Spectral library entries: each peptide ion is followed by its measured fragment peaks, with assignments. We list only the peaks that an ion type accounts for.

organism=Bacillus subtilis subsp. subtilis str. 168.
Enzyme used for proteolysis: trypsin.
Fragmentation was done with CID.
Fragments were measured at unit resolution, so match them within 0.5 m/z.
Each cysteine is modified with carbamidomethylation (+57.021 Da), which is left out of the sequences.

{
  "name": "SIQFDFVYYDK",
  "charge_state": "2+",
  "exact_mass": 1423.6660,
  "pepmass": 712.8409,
  "mz": [329.22, 425.23, 588.26, 603.95, 612.97, 687.25, 688.41, 703.85, 834.48, 837.37, 949.56, 950.41, 1096.55, 1097.55, 1224.59, 1225.59],
  "intensity": [14, 10, 38, 57, 100, 18, 9, 30, 21, 16, 24, 11, 45, 23, 35, 15],
  "label": ["b3", "y3", "y4", "y9-H2O(2+)", "y9(2+)", "y5", "y5 isotope", "precursor-H2O(2+)", "y6", "b7", "y7", "y7 isotope", "y8", "y8 isotope", "y9", "y9 isotope"]
}
Posterior probability: 99%

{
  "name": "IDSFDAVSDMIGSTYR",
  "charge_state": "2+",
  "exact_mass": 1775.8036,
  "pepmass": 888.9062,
  "mz": [526.33, 583.34, 584.40, 696.44, 730.39, 748.46, 827.62, 879.88, 942.62, 1029.62, 1030.63, 1081.59, 1128.77, 1129.74, 1176.64, 1194.64, 1195.71, 1199.78],
  "intensity": [17, 68, 13, 20, 13, 21, 15, 16, 25, 100, 43, 14, 33, 16, 14, 21, 12, 16],
  "label": ["y4", "y5", "y5 isotope", "y6", "b7-H2O", "b7", "y7", "precursor-H2O(2+)", "y8", "y9", "y9 isotope", "b10", "y10", "y10 isotope", "b11-H2O", "b11", "b11 isotope", "y11"]
}
Posterior probability: 99%

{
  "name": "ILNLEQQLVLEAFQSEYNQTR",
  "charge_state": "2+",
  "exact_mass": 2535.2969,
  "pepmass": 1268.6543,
  "mz": [681.36, 810.48, 897.52, 898.55, 935.64, 952.54, 1007.58, 1025.59, 1026.63, 1051.67, 1052.67, 1147.79, 1155.75, 1164.92, 1172.62, 1173.55, 1243.65, 1244.73, 1293.83, 1355.74, 1364.81, 1372.72, 1373.71, 1485.77, 1486.85, 1511.98, 1512.91, 1584.93, 1585.95, 1639.93, 1698.00, 1699.00, 1727.15, 1954.10],
  "intensity": [20, 8, 43, 13, 12, 9, 7, 40, 10, 36, 14, 9, 11, 19, 57, 24, 75, 30, 15, 10, 21, 60, 20, 100, 36, 17, 9, 29, 18, 12, 11, 8, 12, 8],
  "label": ["y5", "y6", "y7", "y7 isotope", "b8-NH3", "b8", "y8-H2O", "y8", "y8 isotope", "b9", "b9 isotope", "b10-NH3", "y19(2+)", "b10", "y9", "y9 isotope", "y10", "y10 isotope", "b11", "y11-NH3", "b12", "y11", "y11 isotope", "y12", "y12 isotope", "b13", "b13 isotope", "y13", "y13 isotope", "b14", "y14", "y14 isotope", "b15", "y16"]
}
Posterior probability: 99%

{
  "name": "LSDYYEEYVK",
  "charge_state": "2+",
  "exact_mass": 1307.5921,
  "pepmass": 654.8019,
  "mz": [316.14, 392.29, 409.32, 451.33, 479.15, 538.32, 642.32, 645.69, 667.38, 830.46, 900.59, 993.53, 1063.56, 1108.57, 1162.69, 1195.56],
  "intensity": [18, 9, 12, 28, 12, 14, 19, 78, 43, 91, 7, 36, 7, 100, 17, 35],
  "label": ["b3", "y3-NH3", "y3", "a4", "b4", "y4", "b5", "precursor-H2O(2+)", "y5", "y6", "b7", "y7", "b8", "y8", "b9", "y9"]
}
Posterior probability: 99%

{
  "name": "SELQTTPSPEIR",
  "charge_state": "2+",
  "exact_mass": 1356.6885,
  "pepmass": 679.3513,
  "mz": [514.41, 541.21, 559.23, 562.38, 571.33, 642.29, 660.29, 670.22, 698.39, 799.42, 826.49, 844.47, 900.61, 1028.58],
  "intensity": [16, 4, 11, 11, 10, 28, 32, 63, 100, 26, 3, 4, 24, 8],
  "label": ["y4", "b5-H2O", "b5", "y10-H2O(2+)", "y10(2+)", "b6-H2O", "b6", "precursor-H2O(2+)", "y6", "y7", "b8-H2O", "b8", "y8", "y9"]
}
Posterior probability: 99%